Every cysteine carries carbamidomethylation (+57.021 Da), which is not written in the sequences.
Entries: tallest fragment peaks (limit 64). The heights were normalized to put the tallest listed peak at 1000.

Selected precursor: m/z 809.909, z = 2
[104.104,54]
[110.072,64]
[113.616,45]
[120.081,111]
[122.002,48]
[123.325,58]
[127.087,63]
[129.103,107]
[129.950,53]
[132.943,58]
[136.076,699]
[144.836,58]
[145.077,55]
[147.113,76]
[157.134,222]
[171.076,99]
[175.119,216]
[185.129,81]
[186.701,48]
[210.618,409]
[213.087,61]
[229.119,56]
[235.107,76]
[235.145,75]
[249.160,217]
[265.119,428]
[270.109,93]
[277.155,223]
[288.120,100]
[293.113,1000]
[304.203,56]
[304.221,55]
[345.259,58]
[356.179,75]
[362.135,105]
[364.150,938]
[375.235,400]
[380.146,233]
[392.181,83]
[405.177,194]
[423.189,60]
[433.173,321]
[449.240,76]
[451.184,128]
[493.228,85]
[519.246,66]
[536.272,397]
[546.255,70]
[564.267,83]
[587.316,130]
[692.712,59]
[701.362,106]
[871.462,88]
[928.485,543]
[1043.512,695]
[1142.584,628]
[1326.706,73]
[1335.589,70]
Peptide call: YEAIVDGGINPDSLR (prob. 0.99)
Elemental formula: C70H111N19O25
Bonds covered: 10 of 14
Protein: Fatty acid synthase (FASN, P49327)
Protein positions: 87-101
Taxon: Homo sapiens
Peptide ends: one end was not made by the enzyme
Ion assignments: 136.076 (immonium Y); 157.134 (internal-AI-CO); 175.119 (y1+); 185.129 (internal-AI); 213.087 (internal-PD); 265.119 (a2+); 293.113 (b2+); 364.150 (b3+); 375.235 (y3+); 587.316 (y5+); 701.362 (y6+); 871.462 (y8+); 928.485 (y9+); 1043.512 (y10+); 1142.584 (y11+); 1326.706 (y13+)

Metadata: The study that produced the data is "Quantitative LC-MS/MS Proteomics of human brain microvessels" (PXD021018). Source organism: Homo sapiens. Recorded for this sample: material: brain microvessels; extract: tryptic peptides (FASP). Protein cleavage by trypsin. The spectra come from Q Exactive HF, and fragmentation was by HCD.